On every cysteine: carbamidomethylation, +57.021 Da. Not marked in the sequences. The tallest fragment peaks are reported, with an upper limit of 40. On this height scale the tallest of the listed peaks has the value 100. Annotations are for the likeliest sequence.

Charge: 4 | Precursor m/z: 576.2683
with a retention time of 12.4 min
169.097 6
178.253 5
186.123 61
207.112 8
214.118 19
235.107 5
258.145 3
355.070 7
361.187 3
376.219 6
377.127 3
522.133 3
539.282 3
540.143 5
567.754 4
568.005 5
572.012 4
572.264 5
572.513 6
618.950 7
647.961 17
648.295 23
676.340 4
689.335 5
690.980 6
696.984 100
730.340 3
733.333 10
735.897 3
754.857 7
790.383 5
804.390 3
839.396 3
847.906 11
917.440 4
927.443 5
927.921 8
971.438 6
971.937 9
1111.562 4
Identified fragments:
| m/z | ion |
|---|---|
| 376.22 | y3 |
| 539.28 | y4 |
| 676.34 | y5 |
| 790.38 | y6 |
| 927.44 | y7 |
| 1111.56 | y9 |
| 689.34 | y11++ |
| 754.86 | y12++ |
| 804.39 | y13++ |
| 847.91 | y14++ |
| 927.92 | y15++ |
| 618.95 | y15+++ |
| 971.44 | y16++ |
| 647.96 | y16+++ |
| 696.98 | y17+++ |
| 214.12 | b2 |
| 361.19 | b3 |
| 258.15 | y2-NH3 |
| 839.40 | y14-NH3++ |
| 186.12 | a2 |
| 572.01 | precursor-NH3++++ |
| 207.11 | FS-CO internal |
| 235.11 | FS internal |
| 572.26 | precursor-NH3++++ isotope |
| 572.51 | precursor-NH3++++ 2nd isotope |
| 648.30 | y16+++ isotope |
| 971.94 | y16++ isotope |
Putative peptide: NVFSCSVMHEALHNHYTQK
Chance of being right: 99%
Not ruled out: nothing close
PTMs: only the fixed ones
Chemical formula: C99H148N30O30S2
Calculated mass: 2301.0419 Da
Mass error: +0.9 ppm
Matched intensity: 84%

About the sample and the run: The analysed material came from Homo sapiens. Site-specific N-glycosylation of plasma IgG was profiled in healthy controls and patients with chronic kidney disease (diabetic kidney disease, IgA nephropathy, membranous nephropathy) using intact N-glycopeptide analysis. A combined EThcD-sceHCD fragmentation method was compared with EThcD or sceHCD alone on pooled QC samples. Sample conditions: material: blood plasma IgG; clinical group: healthy control. Proteolytic enzyme: trypsin. Fragment spectra were generated by HCD and measured on Orbitrap Fusion Lumos.